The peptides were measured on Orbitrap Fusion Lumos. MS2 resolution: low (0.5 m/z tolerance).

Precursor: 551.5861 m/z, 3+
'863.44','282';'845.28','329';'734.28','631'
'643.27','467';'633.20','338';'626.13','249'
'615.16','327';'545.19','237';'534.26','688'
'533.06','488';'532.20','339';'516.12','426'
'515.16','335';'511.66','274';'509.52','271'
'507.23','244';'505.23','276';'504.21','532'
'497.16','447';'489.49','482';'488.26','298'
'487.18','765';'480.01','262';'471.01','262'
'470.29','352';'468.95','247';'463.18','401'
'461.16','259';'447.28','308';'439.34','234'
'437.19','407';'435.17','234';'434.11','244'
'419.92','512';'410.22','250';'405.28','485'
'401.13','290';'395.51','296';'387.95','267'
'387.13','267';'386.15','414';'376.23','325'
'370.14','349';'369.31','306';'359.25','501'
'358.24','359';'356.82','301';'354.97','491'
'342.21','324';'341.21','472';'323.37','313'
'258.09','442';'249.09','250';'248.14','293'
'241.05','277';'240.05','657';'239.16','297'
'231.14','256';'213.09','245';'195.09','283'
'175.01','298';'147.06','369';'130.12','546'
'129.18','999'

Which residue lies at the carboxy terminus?
That is lysine (K).

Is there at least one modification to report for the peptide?
Yes, the peptide is modified: oxidation on M6.

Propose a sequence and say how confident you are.
KQEEQM(+15.99)ETEQQTK, 0.99

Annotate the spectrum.
147.06 → y1
231.14 → y2-NH3
239.16 → b2-H2O
248.14 → y2
258.09 → b4(2+)
358.24 → a3
376.23 → y3
386.15 → b3
395.51 → b6(2+)
504.21 → y4
515.16 → b4
633.20 → y5
643.27 → b5
734.28 → y6
863.44 → y7

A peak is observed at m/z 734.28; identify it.
For m/z 734.28, the assignment is y6: the last 6 residues (TEQQTK), charge 1+.

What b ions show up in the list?
b3, b4, b5 and b6.

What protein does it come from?
PC4 and SFRS1-interacting protein (Psip1, Q812D1), residues 315 to 327.